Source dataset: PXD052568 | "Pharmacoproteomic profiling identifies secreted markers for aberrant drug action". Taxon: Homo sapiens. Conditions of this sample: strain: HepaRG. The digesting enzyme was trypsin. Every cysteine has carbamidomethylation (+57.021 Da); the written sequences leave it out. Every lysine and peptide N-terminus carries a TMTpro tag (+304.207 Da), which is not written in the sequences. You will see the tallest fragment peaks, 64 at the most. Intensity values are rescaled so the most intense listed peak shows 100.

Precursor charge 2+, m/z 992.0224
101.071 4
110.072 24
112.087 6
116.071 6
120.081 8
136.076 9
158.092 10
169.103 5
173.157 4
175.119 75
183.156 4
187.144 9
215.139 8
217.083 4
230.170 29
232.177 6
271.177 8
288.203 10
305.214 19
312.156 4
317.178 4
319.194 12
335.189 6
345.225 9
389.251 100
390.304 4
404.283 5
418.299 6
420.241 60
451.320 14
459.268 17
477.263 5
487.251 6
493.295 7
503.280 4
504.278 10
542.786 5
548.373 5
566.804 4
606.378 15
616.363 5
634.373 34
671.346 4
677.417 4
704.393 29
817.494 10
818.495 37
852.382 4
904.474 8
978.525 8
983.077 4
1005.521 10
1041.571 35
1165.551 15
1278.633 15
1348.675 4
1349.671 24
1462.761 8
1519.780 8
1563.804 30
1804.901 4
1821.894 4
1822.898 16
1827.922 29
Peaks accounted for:
175.119: y1+ +R
288.203: y2+ +L
389.251: y3+ +T
504.278: y4+ +D
704.393: y6+ +SI
904.474: y8+ +AE
1005.521: y9+ +T
1165.551: y10+ +C
1278.633: y11+ +L
1349.671: y12+ +A
1462.761: y13+ +I
1563.804: y14+ +T
420.241: b1+ +D
634.373: b3+ +TI
818.495: b5+ +AL
978.525: b6+ +C
158.092: y1-NH3+
271.177: y2-NH3+
487.251: y4-NH3+
503.280: b2-H2O+
616.363: b3-H2O+
1348.675: b10-H2O+
493.295: a2+
606.378: a3+
187.144: internal-TI-CO
215.139: internal-TI
217.083: internal-ES
112.087: imm(R-NH3)
305.214: intact tag
Peptide call: DTIALCTAESIDTLR
Confidence: 99%
PTMs: only the fixed ones; Elemental formula: C77[13C]7H144N20[15N]2O30S; Monoisotopic mass: 1982.0315 Da; Matched intensity: 64%; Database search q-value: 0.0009; Protein match: Phospholipid-transporting ATPase IG (ATP11C, Q8NB49); Neutral mass: 1982.030 Da